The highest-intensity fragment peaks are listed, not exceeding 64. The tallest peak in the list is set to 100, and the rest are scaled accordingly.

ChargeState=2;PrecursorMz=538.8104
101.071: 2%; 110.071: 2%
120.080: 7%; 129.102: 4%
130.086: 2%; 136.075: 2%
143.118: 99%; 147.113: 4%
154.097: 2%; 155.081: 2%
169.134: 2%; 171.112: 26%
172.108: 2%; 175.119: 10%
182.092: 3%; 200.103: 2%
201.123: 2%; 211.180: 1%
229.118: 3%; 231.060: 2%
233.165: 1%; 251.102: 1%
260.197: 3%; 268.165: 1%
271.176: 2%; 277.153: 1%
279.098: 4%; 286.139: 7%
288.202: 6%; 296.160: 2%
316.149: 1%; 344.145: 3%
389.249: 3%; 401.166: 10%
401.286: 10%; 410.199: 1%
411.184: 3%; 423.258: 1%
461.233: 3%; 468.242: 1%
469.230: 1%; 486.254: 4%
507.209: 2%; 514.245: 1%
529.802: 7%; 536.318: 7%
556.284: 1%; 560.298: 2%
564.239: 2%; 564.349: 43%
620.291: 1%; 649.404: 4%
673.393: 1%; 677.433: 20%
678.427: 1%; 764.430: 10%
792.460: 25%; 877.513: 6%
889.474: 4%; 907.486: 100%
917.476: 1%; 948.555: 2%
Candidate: QAIDLFTLR
Assignment confidence: firm
Modifications: none
Calculated mass: 1075.6026 Da
Mass error: +3.4 ppm
Share of listed intensity explained: 16%
Cleavages seen: 8 of 8
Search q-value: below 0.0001
Order taken from the database: none
Assignments:
a1 101.071
immonium F 120.080
a2 172.108
y1 175.119
b2-H2O 182.092
b2 200.103
y2-NH3 271.176
y2 288.202
b3-NH3 296.160
y3 389.249
b4-H2O 410.199
b4-NH3 411.184
precursor-H2O++ 529.802
y4 536.318
y5 649.404
y6 764.430
y7 877.513
y8 948.555
Likely also present: GIDDIYLLR (2+), giving b2 171.112, b3 286.139, b4 401.166, y3 401.286, y4 564.349, y5 677.433, y6 792.460, y7 907.486

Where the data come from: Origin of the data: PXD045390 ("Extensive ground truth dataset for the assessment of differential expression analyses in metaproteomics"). Protease: trypsin. Instrument = Orbitrap Exploris 480; fragmentation = HCD.